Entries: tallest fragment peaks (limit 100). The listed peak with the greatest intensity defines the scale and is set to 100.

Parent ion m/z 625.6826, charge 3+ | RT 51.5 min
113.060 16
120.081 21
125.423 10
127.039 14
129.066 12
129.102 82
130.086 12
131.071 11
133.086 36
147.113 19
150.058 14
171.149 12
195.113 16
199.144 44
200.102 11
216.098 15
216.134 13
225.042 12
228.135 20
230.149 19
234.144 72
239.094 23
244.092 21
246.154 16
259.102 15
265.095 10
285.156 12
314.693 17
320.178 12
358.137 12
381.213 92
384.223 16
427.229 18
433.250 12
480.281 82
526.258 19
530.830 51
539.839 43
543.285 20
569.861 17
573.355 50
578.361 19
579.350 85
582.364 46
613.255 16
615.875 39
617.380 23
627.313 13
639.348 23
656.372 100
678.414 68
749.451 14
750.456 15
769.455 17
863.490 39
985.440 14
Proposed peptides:
1. TKAQNLINENAVVVFSK (prob. 0.99)
PTMs: none | Precursor mass error: -0.1 ppm | Explained intensity: 64% | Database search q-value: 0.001 | Protein: Glutaredoxin Grx1, putative (AFUA_1G06100, Q4WJG1) | Order not fixed by the main ion series: T1-K2, A3-N5, N8-E9
Ion assignments: 147.113 -> y1 | 234.144 -> y2 | 381.213 -> y3 | 480.281 -> y4 | 579.350 -> y5 | 678.414 -> y6 | 749.451 -> y7 | 863.490 -> y8 | 230.149 -> b2 | 543.285 -> b5 | 656.372 -> b6 | 769.455 -> b7 | 129.102 -> y1-H2O | 130.086 -> y1-NH3 | 216.134 -> y2-H2O | 526.258 -> b5-NH3 | 639.348 -> b6-NH3 | 320.178 -> b6-NH3++ | 433.250 -> b8-H2O++ | 171.149 -> int VV-CO | 199.144 -> int VV | 200.102 -> int AQ | 216.098 -> int NE-CO | 228.135 -> int NL | 244.092 -> int NE | 285.156 -> int NAV | 358.137 -> int NEN | 384.223 -> int NAVV | 427.229 -> int AQNL | 120.081 -> F immonium

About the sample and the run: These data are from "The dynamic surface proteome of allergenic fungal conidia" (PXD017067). Live conidia washed in ammonium bicarbonate, shaved with trypsin for 5 min, filtered and dried; secreted proteins purified by C4 SPE and digested. Nano-RSLC C18 reversed-phase, Q Exactive Plus/HF, positive mode, Top10 DDA with HCD. Proteins were subjected to digestion with trypsin.